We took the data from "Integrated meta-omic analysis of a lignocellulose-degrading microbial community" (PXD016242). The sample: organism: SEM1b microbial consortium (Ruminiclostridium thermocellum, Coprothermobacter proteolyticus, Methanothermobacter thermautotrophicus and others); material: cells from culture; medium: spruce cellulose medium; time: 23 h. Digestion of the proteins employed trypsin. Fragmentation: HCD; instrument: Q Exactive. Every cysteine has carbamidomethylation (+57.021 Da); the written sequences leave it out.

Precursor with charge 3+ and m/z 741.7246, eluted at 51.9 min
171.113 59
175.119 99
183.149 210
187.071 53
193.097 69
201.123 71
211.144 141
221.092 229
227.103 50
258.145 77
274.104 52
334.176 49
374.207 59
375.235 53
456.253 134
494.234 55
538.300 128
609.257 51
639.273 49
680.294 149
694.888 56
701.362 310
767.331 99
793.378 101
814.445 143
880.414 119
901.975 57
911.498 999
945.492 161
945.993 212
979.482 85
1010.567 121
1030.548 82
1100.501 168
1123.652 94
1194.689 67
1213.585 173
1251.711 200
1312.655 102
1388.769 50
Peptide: YGISGELDHGALVPLYYISR [99%]
Monoisotopic mass: 2222.1372 Da | Error: +6.7 ppm | Backbone bonds with an ion: 15 of 19 | Protein match: AMMECR1 domain protein (Cthe_1168, A3DEM1) | Organism: Acetivibrio thermocellus | Precursor neutral mass: 2222.152 Da
Identified fragments: 175.119 (y1), 375.235 (y3), 538.300 (y4), 701.362 (y5), 814.445 (y6), 911.498 (y7), 456.253 (y7^2), 1010.567 (y8), 1123.652 (y9), 1194.689 (y10), 1251.711 (y11), 1388.769 (y12), 694.888 (y12^2), 901.975 (y16^2), 945.492 (y17^2), 1030.548 (y19^2), 221.092 (b2), 334.176 (b3), 1100.501 (b11), 1213.585 (b12), 1312.655 (b13), 193.097 (a2), 171.113 (int GI), 183.149 (int PL-28), 187.071 (int GE), 201.123 (int IS), 211.144 (int PL), 258.145 (int GIS), 274.104 (int SGE), 374.207 (int PLY), 945.993 (y17^2 iso1)